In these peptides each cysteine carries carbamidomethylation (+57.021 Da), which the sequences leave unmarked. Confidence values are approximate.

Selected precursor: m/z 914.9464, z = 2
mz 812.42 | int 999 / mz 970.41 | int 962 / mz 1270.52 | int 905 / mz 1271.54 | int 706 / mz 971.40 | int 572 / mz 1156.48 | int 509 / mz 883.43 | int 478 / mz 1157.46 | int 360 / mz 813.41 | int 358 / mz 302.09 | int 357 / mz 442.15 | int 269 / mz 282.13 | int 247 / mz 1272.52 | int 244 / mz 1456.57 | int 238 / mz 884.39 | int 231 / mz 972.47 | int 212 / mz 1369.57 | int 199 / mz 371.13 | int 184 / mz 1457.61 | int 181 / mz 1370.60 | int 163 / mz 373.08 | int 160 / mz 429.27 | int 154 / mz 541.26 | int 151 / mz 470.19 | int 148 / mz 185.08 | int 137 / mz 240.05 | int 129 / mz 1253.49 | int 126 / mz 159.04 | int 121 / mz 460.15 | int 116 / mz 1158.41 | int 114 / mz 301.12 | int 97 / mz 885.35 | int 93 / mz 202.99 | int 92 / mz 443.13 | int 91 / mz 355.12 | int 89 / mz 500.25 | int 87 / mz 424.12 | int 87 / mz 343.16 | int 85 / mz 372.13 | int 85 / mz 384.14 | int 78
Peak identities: 185.08 (y1); 282.13 (y2); 429.27 (y3); 500.25 (y4); 812.42 (y7); 883.43 (y8); 970.41 (y9); 1156.48 (y10); 1270.52 (y11); 1369.57 (y12); 1456.57 (y13); 202.99 (b2); 302.09 (b3); 373.08 (b4); 460.15 (b5); 1253.49 (y11-NH3); 355.12 (b4-H2O); 442.15 (b5-H2O); 541.26 (b6-H2O); 159.04 (imm. W); 443.13 (b5-H2O M+1); 813.41 (y7 M+1); 884.39 (y8 M+1); 971.40 (y9 M+1); 1157.46 (y10 M+1); 1271.54 (y11 M+1); 1370.60 (y12 M+1); 1457.61 (y13 M+1)
Sequences that fit: {"SDVASVNWSAPSQAFPR[Label:13C(6)15N(4)]": "very strong, 99%"}
Molecular formula: C74[13C]6H119N19[15N]4O26
Theoretical neutral mass: 1827.8779 Da
Cleavages seen: 13 of 16
Neutral mass: 1827.878 Da
Residues the ladder does not order: S1-D2, P11-Q13

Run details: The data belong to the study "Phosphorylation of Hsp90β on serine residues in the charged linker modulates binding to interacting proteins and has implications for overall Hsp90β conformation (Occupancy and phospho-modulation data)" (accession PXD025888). This sample is of Homo sapiens origin. Measurements were performed with Orbitrap Fusion as the instrument. Expect fragment mass errors of up to 0.5 m/z.